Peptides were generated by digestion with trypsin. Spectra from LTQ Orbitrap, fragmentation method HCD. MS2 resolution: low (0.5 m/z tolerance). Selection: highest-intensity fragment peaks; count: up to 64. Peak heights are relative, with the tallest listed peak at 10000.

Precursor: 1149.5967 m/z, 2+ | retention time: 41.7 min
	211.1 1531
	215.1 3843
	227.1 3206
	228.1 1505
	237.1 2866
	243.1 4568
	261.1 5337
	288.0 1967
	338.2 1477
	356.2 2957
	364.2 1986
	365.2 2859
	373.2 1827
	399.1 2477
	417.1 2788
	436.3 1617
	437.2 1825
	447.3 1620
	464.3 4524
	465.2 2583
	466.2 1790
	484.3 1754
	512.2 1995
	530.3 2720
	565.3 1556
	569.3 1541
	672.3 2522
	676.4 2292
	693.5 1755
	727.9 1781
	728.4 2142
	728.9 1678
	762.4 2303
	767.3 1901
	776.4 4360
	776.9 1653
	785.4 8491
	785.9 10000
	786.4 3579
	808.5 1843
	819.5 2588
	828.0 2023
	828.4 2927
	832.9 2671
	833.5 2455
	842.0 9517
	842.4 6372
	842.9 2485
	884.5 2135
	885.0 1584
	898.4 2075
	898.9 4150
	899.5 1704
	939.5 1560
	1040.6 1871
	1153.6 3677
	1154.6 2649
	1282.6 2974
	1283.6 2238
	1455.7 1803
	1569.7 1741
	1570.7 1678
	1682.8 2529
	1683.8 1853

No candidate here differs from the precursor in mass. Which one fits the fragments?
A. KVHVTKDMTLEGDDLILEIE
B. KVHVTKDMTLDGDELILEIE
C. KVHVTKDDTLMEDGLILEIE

A

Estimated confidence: 99%
What each peak is: b_15(2+) = 842.0 | b_14(2+) = 785.4 | y_2 = 261.1 | y_2-H2O = 243.1 | b_4 = 464.3 | b_16(2+) = 898.9 | b_10 = 1153.6 | b_11 = 1282.6 | b_3 = 365.2 | b_10 iso1 = 1154.6 | b_15 = 1682.8 | b_6-NH3 = 676.4 | b_11 iso1 = 1283.6 | b_9 = 1040.6 | b_15 iso1 = 1683.8 | b_7 = 808.5 | y_3-NH3 = 373.2 | b_13(2+) = 727.9 | b_6 = 693.5 | b_14 = 1569.7 | b_14 iso1 = 1570.7 | b_4-NH3 = 447.3 | a_4 = 436.3 | b_8 = 939.5 | b_5 = 565.3 | b_2-NH3 = 211.1